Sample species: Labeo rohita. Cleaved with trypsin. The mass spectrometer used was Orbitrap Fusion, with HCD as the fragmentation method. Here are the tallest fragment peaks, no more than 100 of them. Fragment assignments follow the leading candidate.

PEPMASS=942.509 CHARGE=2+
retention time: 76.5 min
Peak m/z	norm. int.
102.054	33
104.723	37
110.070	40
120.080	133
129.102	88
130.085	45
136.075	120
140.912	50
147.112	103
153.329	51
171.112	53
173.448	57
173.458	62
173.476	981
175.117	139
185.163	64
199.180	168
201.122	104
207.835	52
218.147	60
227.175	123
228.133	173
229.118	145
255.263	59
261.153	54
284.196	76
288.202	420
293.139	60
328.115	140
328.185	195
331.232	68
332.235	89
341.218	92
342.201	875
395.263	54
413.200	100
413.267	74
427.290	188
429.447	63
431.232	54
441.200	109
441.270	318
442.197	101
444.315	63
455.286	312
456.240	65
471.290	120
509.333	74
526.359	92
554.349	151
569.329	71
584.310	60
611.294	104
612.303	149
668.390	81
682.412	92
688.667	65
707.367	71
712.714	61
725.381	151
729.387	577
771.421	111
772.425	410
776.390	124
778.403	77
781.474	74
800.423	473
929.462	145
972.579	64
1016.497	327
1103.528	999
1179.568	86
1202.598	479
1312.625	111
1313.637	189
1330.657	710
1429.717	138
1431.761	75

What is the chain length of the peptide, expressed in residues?
17 residues long.

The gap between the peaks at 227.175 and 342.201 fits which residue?
Peak-to-peak difference 115.026; matches aspartate (D), residue mass 115.027.

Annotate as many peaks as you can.
y10 1103.53, b3 342.20, y12 1330.66, y6 729.39, y11 1202.60, y7 800.42, y2 288.20, y9 1016.50, internal LDLV 441.27, b4 455.29, internal DLV 328.19, y12-17 1313.64, a4 427.29, internal VQ 228.13, a2 199.18, b5 554.35, y8 929.46, internal LD 229.12, y1 175.12, y13 1429.72, b2 227.18, internal LD-28 201.12, a5 526.36, b6 682.41, internal LVQ 341.22, b7 781.47, imm. E 102.05

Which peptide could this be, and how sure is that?
ILDLVQVSSEAPQTDIR
Probability: 99%
Other possibilities: none close

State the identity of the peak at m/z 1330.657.
That's y12 at m/z 1330.657, in other words the last 12 residues (QVSSEAPQTDIR), charge 1+.

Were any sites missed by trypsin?
Zero.

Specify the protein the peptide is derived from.
Neutral alpha-glucosidase AB (H4Q32_002189, A0ABQ8MMK3), residues 344 to 360; number of other genes with the same peptide: 1.

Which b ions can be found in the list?
b2, b3, b4, b5, b6 and b7.